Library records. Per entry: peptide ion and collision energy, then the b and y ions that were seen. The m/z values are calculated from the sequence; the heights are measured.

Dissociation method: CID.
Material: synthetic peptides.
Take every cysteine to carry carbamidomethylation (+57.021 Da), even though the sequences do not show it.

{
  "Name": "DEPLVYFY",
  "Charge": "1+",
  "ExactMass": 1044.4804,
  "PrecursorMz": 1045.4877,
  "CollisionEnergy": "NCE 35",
  "mzs": [329.150,342.130,455.214,492.213,554.282,591.281,704.365,717.345,801.418,864.414,930.461],
  "intensities": [15,18,80,20,452,50,2,704,635,1000,5],
  "ann": ["y2","b3","b4","y3","b5","y4","y5","b6","y6","b7","y7"]
}

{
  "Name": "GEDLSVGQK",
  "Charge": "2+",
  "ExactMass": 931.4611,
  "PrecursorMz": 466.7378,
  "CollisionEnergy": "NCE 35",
  "mzs": [147.113,187.071,275.171,302.098,316.192,332.193,373.706,415.182,431.261,438.227,502.214,518.293,601.283,631.377,658.304,746.404,786.363],
  "intensities": [30,317,25,264,8,298,110,246,164,17,100,592,129,283,20,1000,77],
  "ann": ["y1","b2","y2","b3","y6++","y3","y7++","b4","y4","y8++","b5","y5","b6","y6","b7","y7","b8"]
}

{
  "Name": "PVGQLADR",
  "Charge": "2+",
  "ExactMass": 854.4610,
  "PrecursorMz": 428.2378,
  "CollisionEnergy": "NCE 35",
  "mzs": [175.119,197.128,237.637,254.150,290.146,301.666,330.177,361.183,379.711,382.208,474.267,495.293,566.330,602.326,659.347,681.357,758.416],
  "intensities": [86,175,1,33,24,1,3,103,13,66,130,44,18,46,1000,125,111],
  "ann": ["y1","b2","y4++","b3","y2","y5++","y6++","y3","y7++","b4","y4","b5","b6","y5","y6","b7","y7"]
}

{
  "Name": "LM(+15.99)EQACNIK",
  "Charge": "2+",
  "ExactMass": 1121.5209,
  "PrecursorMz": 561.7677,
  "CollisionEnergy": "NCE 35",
  "mzs": [260.197,261.127,303.157,367.187,374.240,390.169,431.708,505.226,518.228,534.270,589.265,605.308,733.366,749.296,862.409,863.339,976.423,1009.444],
  "intensities": [44,196,28,7,87,98,17,198,167,343,57,270,215,44,1000,376,102,23],
  "ann": ["y2","b2","y5++","y6++","y3","b3","y7++","y8++","b4","y4","b5","y5","y6","b6","y7","b7","b8","y8"]
}

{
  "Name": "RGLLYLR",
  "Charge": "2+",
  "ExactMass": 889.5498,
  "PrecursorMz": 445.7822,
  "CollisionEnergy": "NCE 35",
  "mzs": [175.119,214.130,282.679,288.203,302.184,327.214,358.726,440.298,451.266,564.350,603.361,677.434,716.445,734.456],
  "intensities": [576,16,7,44,11,37,5,235,76,103,736,145,1000,655],
  "ann": ["y1","b2","y4++","y2","b5++","b3","b6++","b4","y3","y4","b5","y5","b6","y6"]
}

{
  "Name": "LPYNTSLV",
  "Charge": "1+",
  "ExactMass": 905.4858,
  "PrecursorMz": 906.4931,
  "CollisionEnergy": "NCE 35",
  "mzs": [318.202,374.207,419.250,488.250,533.293,589.298,676.330,696.356,789.414,793.409],
  "intensities": [24,84,17,244,55,371,568,63,1000,288],
  "ann": ["y3","b3","y4","b4","y5","b5","b6","y6","b7","y7"]
}

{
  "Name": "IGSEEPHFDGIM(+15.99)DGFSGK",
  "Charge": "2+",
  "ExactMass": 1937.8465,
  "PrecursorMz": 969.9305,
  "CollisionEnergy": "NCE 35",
  "mzs": [291.166,387.187,438.235,464.216,495.256,516.230,535.233,595.263,610.283,613.283,665.293,712.319,750.342,751.317,757.319,776.840,841.362,868.367,870.403,884.878,897.410,913.388,927.424,1012.437,1042.451,1069.458,1182.543,1189.519,1326.578,1329.578,1423.631,1444.605,1501.626,1552.674,1648.695,1681.716,1735.727,1792.748],
  "intensities": [54,20,43,8,629,131,8,31,179,29,21,483,220,106,172,86,123,57,79,271,384,174,801,748,351,61,198,312,110,103,1000,531,23,24,111,9,28,16],
  "ann": ["y3","b4","y4","y9++","y5","b5","b10++","y11++","y6","b6","b12++","y13++","b7","b14++","y7","y14++","y15++","b16++","y8","y16++","b8","y17++","y9","b9","y10","b10","b11","y11","y12","b12","y13","b13","b14","y14","b15","y15","b16","b17"]
}

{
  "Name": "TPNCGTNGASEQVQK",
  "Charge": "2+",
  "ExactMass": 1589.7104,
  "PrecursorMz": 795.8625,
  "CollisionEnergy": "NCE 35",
  "mzs": [275.171,313.151,374.240,395.209,423.719,473.181,480.741,502.298,530.203,531.265,559.775,631.250,631.341,639.791,696.812,718.373,745.293,745.339,789.410,802.315,846.432,873.352,960.384,960.474,1061.522,1089.427,1118.544,1217.485,1278.574,1316.554,1392.617,1444.612,1489.670],
  "intensities": [214,29,196,1,6,130,10,318,82,14,10,376,376,214,704,777,1000,1000,142,15,744,121,657,657,276,145,900,139,381,211,211,133,2],
  "ann": ["y2","b3","y3","y7++","y8++","b4","y9++","y4","b5","y10++","y11++","b6","y5","y12++","y13++","y6","b7","y14++","y7","b8","y8","b9","b10","y9","y10","b11","y11","b12","y12","b13","y13","b14","y14"]
}

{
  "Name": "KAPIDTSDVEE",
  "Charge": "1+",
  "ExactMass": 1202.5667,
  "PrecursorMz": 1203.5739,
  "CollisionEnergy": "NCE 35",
  "mzs": [376.171,410.276,491.198,525.303,578.230,626.351,679.278,713.383,794.305,828.410,907.389,927.478,1004.442,1056.521,1075.479],
  "intensities": [15,191,37,849,29,189,90,173,112,872,16,1000,867,534,499],
  "ann": ["y3","b4","y4","b5","y5","b6","y6","b7","y7","b8","y8","b9","y9","b10","y10"]
}

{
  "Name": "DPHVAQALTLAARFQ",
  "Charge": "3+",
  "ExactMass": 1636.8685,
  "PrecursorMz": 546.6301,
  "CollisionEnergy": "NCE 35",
  "mzs": [213.087,225.111,261.145,294.145,296.664,324.659,350.146,353.206,360.177,403.730,416.719,449.214,450.246,460.272,467.243,520.251,521.283,523.785,559.304,559.819,592.320,594.822,595.338,644.872,648.310,672.873,705.404,713.402,719.347,746.407,761.928,806.452,832.431,919.536,933.479,990.573,1046.563,1117.600,1188.637],
  "intensities": [3,1,1,174,19,1,6,99,27,163,198,19,258,25,366,21,849,605,1000,1000,840,244,186,1,11,692,174,15,68,506,2,139,93,2,82,2,7,1,1],
  "ann": ["b2","b4++","y4++","y2","y5++","b6++","b3","y6++","b7++","y7++","b8++","b4","y3","y8++","b9++","b5","y4","b10++","b11++","y10++","y5","b12++","y11++","y12++","b6","b13++","y6","y13++","b7","b14++","y14++","y7","b8","y8","b9","y9","b10","b11","b12"]
}